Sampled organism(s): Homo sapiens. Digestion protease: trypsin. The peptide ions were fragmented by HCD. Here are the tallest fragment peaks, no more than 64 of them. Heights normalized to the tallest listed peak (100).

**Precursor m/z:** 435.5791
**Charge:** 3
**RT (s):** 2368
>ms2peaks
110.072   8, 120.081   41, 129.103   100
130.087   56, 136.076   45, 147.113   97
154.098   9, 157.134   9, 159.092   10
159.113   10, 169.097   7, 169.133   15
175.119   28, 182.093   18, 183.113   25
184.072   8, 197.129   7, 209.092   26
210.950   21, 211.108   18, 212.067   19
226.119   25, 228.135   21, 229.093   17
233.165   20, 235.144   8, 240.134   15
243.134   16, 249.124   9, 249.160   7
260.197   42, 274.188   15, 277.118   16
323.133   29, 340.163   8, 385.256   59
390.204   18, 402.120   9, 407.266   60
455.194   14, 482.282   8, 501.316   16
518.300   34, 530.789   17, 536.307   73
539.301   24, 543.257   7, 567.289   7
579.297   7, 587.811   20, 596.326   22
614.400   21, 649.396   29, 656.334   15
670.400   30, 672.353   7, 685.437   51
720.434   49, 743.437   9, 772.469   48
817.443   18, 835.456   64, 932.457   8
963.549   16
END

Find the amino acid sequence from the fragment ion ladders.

The precursor ion (m/z 435.5791, charge 3+) has a neutral mass of 1303.715 Da.

y ions, from the C-terminus, starting at water plus a proton (19.018):
y1 147.113: +128.095 = K
y2 260.197: +113.084 = L/I
y3 407.266: +147.069 = F
y4 536.307: +129.041 = E
y5 649.396: +113.089 = L/I
y6 720.434: +71.038 = A
y7 835.456: +115.022 = tentatively D
y8 963.549: +128.093 = K
Subtracting the last y ion from MH+: 341.17 = a gap, left open

b ladder as read from the N-terminus, with a proton (1.007) as the base:
b2 228.135: +227.128 = a gap, perhaps A + R, or L/I + N, or Q + V
b? 656.334: +428.199 = a gap, left open

b 228.135 plus y 963.549 differs from the neutral mass plus two protons by 114.05 = N

What the steps support is [227.128]NK[115.022]ALEFLK; they leave the rest open. Mass does not tell L from I, so L stands for either.

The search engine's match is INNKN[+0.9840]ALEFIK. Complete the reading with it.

IN accounts for the 227.128 gap (calc. 227.127).
N[+0.9840] accounts for the 115.022 gap (calc. 115.027).
The peptide's calculated mass is 1303.714 Da.

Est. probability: 0.99
Identified fragments: y1-H2O 129.103, y1 147.113, y4 536.307, y7 835.456, y3 407.266, y1-NH3 130.087, y6 720.434, y2 260.197, imm(F) 120.081, y4-H2O 518.300, y5 649.396, y9++ 539.301, y10++ 596.326, b2 228.135, y10-NH3++ 587.811, internal-LEF 390.204, y7-H2O 817.443, b2-NH3 211.108, y9-NH3++ 530.789, internal-NN 229.093, internal-LE 243.134, y8 963.549, internal-EF 277.118, b6 656.334, internal-EF-CO 249.124, y8++ 482.282, b5-H2O 567.289